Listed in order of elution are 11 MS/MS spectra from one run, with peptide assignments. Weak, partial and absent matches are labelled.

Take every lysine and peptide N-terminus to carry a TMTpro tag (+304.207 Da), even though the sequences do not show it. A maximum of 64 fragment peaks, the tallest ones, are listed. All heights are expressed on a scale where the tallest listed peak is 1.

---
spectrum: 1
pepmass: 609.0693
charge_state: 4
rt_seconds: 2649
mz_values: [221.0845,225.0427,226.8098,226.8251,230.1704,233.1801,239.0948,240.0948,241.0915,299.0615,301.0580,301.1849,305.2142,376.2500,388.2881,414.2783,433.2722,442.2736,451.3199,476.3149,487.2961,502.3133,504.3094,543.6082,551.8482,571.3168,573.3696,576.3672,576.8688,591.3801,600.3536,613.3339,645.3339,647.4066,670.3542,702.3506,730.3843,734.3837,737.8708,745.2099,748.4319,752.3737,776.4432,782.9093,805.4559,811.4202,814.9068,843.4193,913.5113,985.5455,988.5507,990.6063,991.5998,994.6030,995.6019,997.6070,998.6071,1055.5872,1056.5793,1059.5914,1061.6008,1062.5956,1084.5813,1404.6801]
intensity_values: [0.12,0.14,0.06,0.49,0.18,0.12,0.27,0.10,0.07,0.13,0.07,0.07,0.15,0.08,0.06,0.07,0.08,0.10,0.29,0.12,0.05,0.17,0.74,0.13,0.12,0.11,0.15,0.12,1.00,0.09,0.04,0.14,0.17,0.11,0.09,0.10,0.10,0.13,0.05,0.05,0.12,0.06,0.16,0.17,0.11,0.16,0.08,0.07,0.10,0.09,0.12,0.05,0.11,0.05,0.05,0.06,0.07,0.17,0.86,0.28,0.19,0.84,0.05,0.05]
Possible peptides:
1. AGAPFGPGANPM(ox)HGRDQ(deam)K: 0.75
2. AGAPFGPGAN(deam)PM(ox)HGRDQK: 0.10
Precursor neutral mass: 2432.248 Da
Labelled peaks (first sequence): b3+ at 504.3094, y1+ at 451.3199, y12-CH4SO++ at 782.9093, y8++ at 645.3339, y13-CH4SO++ at 811.4202, tag ion at 305.2142, y8-CH4SO++ at 613.3339, y12+++ at 543.6082, a3+ at 476.3149, b5+ at 748.4319, b6+ at 805.4559, y9++ at 702.3506, y9-CH4SO++ at 670.3542, b2+ at 433.2722, y12++ at 814.9068, b1+ at 376.2500, y13++ at 843.4193, y10++ at 737.8708

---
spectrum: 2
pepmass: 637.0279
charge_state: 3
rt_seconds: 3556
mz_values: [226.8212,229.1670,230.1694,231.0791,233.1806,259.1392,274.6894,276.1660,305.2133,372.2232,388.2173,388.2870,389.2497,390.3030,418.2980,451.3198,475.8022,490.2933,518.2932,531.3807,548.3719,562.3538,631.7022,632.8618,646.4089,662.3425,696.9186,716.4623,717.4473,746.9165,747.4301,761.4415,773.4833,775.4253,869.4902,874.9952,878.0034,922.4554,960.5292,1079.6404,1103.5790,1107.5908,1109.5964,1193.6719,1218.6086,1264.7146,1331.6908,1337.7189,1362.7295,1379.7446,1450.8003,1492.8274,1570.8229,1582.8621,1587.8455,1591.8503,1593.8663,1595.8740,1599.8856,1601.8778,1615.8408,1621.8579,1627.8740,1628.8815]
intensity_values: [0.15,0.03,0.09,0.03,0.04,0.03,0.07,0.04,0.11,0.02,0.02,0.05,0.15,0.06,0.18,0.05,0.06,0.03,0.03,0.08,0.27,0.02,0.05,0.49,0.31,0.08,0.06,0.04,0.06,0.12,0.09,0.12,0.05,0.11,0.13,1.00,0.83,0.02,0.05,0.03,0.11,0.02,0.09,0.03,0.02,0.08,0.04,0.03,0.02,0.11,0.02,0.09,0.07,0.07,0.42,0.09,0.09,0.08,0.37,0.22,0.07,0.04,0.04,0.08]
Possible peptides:
1. ANN(deam)GLM(ox)TLGPAPK: 0.80
Precursor neutral mass: 1908.062 Da
Labelled peaks: y2+ at 548.3719, b5+ at 775.4253, tag ion at 305.2133, a5+ at 747.4301, b4+ at 662.3425, y2++ at 274.6894, y5+ at 773.4833, y1+ at 451.3198, y4+ at 716.4623, b2+ at 490.2933, b6+ at 922.4554

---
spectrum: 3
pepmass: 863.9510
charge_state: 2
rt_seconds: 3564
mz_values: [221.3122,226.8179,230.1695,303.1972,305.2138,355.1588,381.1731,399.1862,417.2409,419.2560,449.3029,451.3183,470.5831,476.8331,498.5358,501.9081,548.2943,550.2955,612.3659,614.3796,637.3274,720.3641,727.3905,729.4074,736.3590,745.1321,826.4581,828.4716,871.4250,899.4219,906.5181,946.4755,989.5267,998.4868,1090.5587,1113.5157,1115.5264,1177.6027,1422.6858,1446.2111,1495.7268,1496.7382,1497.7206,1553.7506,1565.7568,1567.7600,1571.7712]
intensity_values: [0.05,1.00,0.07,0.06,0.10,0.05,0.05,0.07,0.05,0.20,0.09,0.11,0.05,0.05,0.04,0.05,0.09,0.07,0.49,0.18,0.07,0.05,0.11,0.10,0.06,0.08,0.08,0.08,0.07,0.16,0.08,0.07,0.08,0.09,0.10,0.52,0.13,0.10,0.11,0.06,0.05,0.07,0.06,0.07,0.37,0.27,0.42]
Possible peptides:
1. NM(ox)ST(-h2o)YVDYK: 0.50
2. NM(ox)S(-h2o)TYVDYK: 0.40
Precursor neutral mass: 1725.887 Da
Labelled peaks (first sequence): b7+ at 1113.5157, b1+ at 419.2560, y2+ at 614.3796, b5+ at 899.4219, y1+ at 451.3183, y3+ at 729.4074, tag ion at 305.2138, b6+ at 998.4868, y4+ at 828.4716, a5+ at 871.4250, b4+ at 736.3590

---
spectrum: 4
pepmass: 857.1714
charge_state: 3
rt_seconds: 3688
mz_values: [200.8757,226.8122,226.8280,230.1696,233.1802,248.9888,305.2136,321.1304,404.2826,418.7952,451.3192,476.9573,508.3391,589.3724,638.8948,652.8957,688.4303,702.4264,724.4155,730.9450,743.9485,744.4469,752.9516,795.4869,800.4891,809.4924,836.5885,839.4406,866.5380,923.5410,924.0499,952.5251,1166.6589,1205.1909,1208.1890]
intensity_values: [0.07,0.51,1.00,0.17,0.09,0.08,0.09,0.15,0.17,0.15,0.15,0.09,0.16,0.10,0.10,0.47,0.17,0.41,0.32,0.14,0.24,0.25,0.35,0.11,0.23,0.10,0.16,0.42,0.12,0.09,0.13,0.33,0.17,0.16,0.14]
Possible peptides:
1. VKPN(deam)QQVTIIDSEGK: 0.35
2. VKPNQQ(deam)VTIIDSEGK: 0.30
3. VKPNQ(deam)QVTIIDSEGK: 0.30
Precursor neutral mass: 2568.492 Da
Labelled peaks (first sequence): b6++ at 652.8957, y5+ at 839.4406, b7++ at 702.4264, b8++ at 752.9516, y6+ at 952.5251, y4+ at 724.4155, b8-H2O++ isotope at 744.4469, b8-H2O++ at 743.9485, b9-H2O++ at 800.4891, y8+ at 1166.6589, b1+ at 404.2826, b2+ at 836.5885, y2+ at 508.3391, b2++ at 418.7952, y1+ at 451.3192, b11++ isotope at 924.0499, b9++ at 809.4924, b11++ at 923.5410, tag ion at 305.2136

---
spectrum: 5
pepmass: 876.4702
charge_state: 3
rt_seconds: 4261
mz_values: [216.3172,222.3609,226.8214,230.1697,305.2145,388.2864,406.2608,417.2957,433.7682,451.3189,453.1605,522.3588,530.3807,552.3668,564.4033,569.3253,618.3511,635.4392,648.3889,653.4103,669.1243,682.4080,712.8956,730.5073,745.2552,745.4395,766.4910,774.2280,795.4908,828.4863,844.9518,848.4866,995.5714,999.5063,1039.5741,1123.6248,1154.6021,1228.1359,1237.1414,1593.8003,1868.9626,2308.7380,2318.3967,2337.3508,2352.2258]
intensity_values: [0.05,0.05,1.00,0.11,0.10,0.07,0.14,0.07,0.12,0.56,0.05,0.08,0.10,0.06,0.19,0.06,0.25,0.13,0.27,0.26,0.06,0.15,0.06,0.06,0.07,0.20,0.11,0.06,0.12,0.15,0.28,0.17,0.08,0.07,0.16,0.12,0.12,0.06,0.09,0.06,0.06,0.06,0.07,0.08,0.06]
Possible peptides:
1. TYIIAEAGVNHN(deam)GSLEMAK: 0.90
Precursor mass error: -1.3 ppm; Intensity explained: 27%; Precursor neutral mass: 2626.389 Da; Order taken from the database: A5-E6, A7-G8, V9-H11, G13-M17
Labelled peaks: y1+ at 451.3189, y7+ at 1039.5741, b3+ at 682.4080, b1+ at 406.2608, y8+ at 1154.6021, b8+ at 1123.6248, b4+ at 795.4908, tag ion at 305.2145, b6+ at 995.5714, y2+ at 522.3588, b2+ at 569.3253

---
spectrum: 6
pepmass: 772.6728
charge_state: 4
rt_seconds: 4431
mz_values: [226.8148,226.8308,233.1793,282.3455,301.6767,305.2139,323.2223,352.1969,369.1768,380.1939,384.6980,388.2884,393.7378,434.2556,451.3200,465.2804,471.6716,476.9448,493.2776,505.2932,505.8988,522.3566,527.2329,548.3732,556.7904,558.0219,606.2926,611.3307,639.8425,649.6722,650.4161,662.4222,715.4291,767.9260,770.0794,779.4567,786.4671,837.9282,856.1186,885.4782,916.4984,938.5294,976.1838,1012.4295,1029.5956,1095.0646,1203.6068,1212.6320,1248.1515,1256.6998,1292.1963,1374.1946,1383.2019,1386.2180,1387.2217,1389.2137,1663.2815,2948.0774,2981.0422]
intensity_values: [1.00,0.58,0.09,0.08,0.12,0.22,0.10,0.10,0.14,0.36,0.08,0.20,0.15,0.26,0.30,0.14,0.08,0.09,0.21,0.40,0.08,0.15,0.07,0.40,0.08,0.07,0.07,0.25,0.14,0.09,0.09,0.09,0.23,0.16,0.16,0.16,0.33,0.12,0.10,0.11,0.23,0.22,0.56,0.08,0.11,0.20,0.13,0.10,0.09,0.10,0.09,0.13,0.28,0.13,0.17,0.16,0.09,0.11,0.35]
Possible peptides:
1. EAPLAIELDHDKVMNMQAK + a sodium ion in place of a proton (+21.982 Da) (site open): 0.90
Precursor neutral mass: 3086.662 Da
Labelled peaks: b2+ at 505.2932, b5+ at 786.4671, y1+ at 451.3200, b1+ at 434.2556, y10+++ at 611.3307, y10++ at 916.4984, b4+ at 715.4291, tag ion at 305.2139, y13++ at 1095.0646, y8++ at 779.4567, y2+ at 522.3566, y18+++ at 885.4782, b17+++ at 856.1186, b9+ at 1256.6998, y17++ at 1292.1963, y11+++ at 649.6722, y3+ at 650.4161

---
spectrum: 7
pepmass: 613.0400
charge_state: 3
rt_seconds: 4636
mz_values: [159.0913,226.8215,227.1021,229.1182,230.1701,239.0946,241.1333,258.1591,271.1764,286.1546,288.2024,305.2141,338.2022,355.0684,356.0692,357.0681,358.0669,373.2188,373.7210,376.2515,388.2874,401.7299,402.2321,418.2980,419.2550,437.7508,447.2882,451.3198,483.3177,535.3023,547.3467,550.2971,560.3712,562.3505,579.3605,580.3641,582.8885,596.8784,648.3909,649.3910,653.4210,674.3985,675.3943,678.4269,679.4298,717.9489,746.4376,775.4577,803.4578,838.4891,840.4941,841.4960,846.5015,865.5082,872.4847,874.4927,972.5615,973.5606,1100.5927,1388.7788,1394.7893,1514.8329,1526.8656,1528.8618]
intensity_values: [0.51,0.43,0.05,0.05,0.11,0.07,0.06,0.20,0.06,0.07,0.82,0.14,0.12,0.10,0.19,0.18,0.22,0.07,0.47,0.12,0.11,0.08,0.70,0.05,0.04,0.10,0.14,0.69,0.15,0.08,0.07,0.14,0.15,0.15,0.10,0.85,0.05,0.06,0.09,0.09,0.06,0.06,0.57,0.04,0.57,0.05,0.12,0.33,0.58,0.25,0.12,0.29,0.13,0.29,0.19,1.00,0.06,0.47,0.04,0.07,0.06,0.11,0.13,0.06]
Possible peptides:
1. KIDQVLEN(deam)IR: 0.75
Precursor neutral mass: 1836.098 Da
Labelled peaks: y2+ at 288.2024, b8++ at 775.4577, y7+ at 872.4847, b3++ at 483.3177, tag ion at 305.2141, b4++ at 547.3467, y2-NH3+ at 271.1764, b5++ at 596.8784, b6++ at 653.4210, b7++ at 717.9489, y9+ at 1100.5927

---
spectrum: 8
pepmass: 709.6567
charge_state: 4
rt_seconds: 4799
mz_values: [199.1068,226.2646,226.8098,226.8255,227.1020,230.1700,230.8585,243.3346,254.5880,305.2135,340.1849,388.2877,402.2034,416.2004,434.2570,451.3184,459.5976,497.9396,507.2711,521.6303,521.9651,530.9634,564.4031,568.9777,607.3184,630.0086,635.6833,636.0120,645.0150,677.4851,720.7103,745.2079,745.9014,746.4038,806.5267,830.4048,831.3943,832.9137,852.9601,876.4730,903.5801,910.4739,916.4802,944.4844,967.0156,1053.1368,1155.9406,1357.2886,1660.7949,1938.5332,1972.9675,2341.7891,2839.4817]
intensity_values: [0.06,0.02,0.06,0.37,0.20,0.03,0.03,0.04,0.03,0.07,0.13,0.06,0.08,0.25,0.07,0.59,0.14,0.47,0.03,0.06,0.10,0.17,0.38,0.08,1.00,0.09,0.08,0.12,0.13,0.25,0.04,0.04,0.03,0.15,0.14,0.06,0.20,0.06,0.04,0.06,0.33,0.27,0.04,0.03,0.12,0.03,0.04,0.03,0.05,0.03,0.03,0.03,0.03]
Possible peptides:
1. EYD(-h2o)HIKDVNDLPELLK: 0.85
Precursor mass error: -0.8 ppm; Intensity explained: 75%; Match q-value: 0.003; Precursor neutral mass: 2834.598 Da; Order taken from the database: Y2-H4
Labelled peaks: b10+++ at 607.3184, y1+ at 451.3184, b7+++ at 497.9396, y2+ at 564.4031, y5+ at 903.5801, b10++ at 910.4739, b4++ at 416.2004, y3+ at 677.4851, int PE at 227.1020, b4+ at 831.3943, b8+++ at 530.9634, b7++ at 746.4038, y4+ at 806.5267, b6+++ at 459.5976, int LPE at 340.1849, b11+++ at 645.0150, b11++ at 967.0156, b9+++ at 568.9777, b1+ at 434.2570, tag ion at 305.2135, int PE-CO at 199.1068, b9++ at 852.9601, a5+ at 916.4802, b5+ at 944.4844

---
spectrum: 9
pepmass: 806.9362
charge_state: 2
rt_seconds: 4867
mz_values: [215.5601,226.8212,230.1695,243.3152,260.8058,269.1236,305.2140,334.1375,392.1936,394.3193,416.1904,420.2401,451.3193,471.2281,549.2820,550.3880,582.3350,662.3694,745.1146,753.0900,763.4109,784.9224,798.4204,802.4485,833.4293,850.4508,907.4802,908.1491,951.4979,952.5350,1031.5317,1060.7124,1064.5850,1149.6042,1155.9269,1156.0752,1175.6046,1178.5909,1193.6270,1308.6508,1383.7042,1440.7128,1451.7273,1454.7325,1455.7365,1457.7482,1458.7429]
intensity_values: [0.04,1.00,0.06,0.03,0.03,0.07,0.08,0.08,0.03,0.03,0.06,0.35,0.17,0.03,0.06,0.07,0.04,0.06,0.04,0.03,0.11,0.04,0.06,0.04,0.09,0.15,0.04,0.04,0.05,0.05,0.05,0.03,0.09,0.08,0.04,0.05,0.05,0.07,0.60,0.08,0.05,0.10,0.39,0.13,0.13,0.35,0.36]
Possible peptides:
1. N(deam)EITPGNFIFR: 0.99
Precursor mass error: -0.2 ppm; Intensity explained: 36%; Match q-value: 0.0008; Precursor neutral mass: 1611.858 Da; Order taken from the database: P5-N7, I9-R11
Labelled peaks: y10+ at 1193.6270, b1+ at 420.2401, y7+ at 850.4508, b4+ at 763.4109, y7-NH3+ at 833.4293, y9+ at 1064.5850, tag ion at 305.2140, b8+ at 1178.5909, int PGN at 269.1236, b3+ at 662.3694, b2+ at 549.2820, parent-NH3++ at 798.4204, int PGNF at 416.1904, y8+ at 951.4979, y10-H2O+ at 1175.6046, b7+ at 1031.5317, y4+ at 582.3350

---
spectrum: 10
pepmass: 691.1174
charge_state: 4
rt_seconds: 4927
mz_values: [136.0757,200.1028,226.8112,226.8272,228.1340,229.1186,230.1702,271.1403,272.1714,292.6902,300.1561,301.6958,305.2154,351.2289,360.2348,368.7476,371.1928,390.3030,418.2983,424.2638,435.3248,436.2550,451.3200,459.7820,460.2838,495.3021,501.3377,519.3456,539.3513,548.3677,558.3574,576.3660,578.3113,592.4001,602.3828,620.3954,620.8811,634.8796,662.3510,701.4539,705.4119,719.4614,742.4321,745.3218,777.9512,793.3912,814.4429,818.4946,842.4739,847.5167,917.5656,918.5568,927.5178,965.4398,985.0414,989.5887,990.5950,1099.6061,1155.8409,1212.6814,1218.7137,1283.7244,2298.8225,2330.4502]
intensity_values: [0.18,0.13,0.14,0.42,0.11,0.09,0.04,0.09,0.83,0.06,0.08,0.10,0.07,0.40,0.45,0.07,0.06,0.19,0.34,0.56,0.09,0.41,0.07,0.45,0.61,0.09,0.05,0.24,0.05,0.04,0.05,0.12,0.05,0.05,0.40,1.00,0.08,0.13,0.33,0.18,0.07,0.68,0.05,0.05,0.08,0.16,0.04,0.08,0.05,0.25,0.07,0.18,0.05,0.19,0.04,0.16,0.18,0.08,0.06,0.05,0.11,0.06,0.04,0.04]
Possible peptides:
1. MPEMN(deam)GLEALTAIKEHDPR: 0.50
2. MPEMN(deam)GIEALTAIKEHDPR: 0.50
Precursor neutral mass: 2760.440 Da
Labelled peaks (first sequence): y2+ at 272.1714, b1+ at 436.2550, b3+ at 662.3510, b6+ at 965.4398, b4+ at 793.3912, y11++ at 777.9512, tag ion at 305.2154, y12++ at 842.4739, y10++ at 742.4321, y14++ at 927.5178, y15++ at 985.0414

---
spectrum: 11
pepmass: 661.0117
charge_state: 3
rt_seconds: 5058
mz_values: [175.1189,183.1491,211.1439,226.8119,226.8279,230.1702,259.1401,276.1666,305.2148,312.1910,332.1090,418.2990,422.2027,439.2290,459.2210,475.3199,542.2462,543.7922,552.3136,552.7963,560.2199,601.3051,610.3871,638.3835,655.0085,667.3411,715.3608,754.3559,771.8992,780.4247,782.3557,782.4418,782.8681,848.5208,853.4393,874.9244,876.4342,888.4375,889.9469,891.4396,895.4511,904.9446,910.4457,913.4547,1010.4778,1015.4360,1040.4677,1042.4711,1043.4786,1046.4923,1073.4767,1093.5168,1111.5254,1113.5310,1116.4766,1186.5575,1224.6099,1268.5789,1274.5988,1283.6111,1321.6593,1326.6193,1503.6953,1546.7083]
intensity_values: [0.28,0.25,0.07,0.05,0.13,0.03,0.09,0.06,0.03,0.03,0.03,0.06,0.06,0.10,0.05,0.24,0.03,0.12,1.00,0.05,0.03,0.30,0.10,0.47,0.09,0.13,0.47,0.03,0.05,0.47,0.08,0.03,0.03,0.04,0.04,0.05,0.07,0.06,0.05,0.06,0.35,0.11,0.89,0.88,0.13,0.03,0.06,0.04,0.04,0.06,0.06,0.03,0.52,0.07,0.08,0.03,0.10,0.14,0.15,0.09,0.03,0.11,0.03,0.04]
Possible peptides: none found
Precursor neutral mass: 1980.013 Da

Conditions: The peptides result from digestion with trypsin. Mass spectrometer: Orbitrap Fusion Lumos.